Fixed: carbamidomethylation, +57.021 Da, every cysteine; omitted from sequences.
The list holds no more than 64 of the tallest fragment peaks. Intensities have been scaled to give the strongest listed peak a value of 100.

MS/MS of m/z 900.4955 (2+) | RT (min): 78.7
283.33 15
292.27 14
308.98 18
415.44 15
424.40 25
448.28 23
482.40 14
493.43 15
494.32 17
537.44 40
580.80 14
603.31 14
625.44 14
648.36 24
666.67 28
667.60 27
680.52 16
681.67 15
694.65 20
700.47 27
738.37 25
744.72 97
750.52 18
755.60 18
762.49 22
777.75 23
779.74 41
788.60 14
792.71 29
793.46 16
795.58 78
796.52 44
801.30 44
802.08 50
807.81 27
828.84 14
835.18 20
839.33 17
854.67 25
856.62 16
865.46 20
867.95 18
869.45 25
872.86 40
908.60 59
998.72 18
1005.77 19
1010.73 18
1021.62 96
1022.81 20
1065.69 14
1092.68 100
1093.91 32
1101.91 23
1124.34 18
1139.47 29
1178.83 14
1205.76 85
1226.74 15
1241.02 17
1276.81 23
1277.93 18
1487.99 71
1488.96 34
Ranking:
* VVNPNALAILEEINYK (0.99)
Molecular formula: C82H134N20O25
Precursor error: -3.6 ppm
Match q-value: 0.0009
Observed mass: 1798.976 Da
Cleavage: one end was not made by the enzyme
Order taken from the database: V1-N3, P4-N5, N14-K16
Matched peaks:
| m/z | ion |
|---|---|
| 292.27 | y2-H2O |
| 424.40 | y3 |
| 537.44 | y4 |
| 666.67 | y5 |
| 680.52 | a7 |
| 744.72 | y13(2+) |
| 762.49 | b8-NH3 |
| 779.74 | b8 |
| 795.58 | y6 |
| 796.52 | y6 13C |
| 908.60 | y7 |
| 1005.77 | b10 |
| 1021.62 | y8 |
| 1022.81 | y8 13C |
| 1092.68 | y9 |
| 1205.76 | y10 |
| 1276.81 | y11 |
| 1277.93 | y11 13C |
| 1487.99 | y13 |
| 1488.96 | y13 13C |

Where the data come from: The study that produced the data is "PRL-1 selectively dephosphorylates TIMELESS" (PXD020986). The biological material was derived from Drosophila melanogaster. Experimental condition: strain: S2; material: cells, immunoprecipitated gel band. Proteins were subjected to digestion with trypsin. The instrument was LTQ Orbitrap Elite, and the fragmentation method was CID. Expect fragment mass errors of up to 0.5 m/z.